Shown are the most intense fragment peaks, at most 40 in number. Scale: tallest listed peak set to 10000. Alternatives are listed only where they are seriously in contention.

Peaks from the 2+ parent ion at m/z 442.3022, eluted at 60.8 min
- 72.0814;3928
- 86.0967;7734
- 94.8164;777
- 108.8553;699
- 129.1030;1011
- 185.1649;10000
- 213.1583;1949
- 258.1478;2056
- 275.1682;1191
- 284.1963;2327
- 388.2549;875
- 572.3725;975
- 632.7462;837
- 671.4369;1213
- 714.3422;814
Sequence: VIVAILQK (weak) / VIVAIIQK (weak)
The I/L forms fit the peaks equally well.
Measured neutral mass: 882.590 Da
Assigned peaks (first sequence): 275.1682 (y2 +QK) | 388.2549 (y3 +L) | 572.3725 (y5 +AI) | 671.4369 (y6 +V) | 213.1583 (b2 +VI) | 129.1030 (y1-H2O) | 258.1478 (y2-NH3) | 185.1649 (a2) | 284.1963 (internal IVA) | 72.0814 (imm V) | 86.0967 (imm L/I)

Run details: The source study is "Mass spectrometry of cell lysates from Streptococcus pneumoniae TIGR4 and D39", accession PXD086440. Organisms in this study: Streptococcus pneumoniae TIGR4 and Streptococcus pneumoniae D39. Sample details: strain: TIGR4; genotype: wild type; material: cell lysate; extract: size-exclusion fractions 4-5, >10 kDa, SDS-PAGE band. Protein digestion was performed with trypsin. Instrument for these spectra: Q Exactive HF.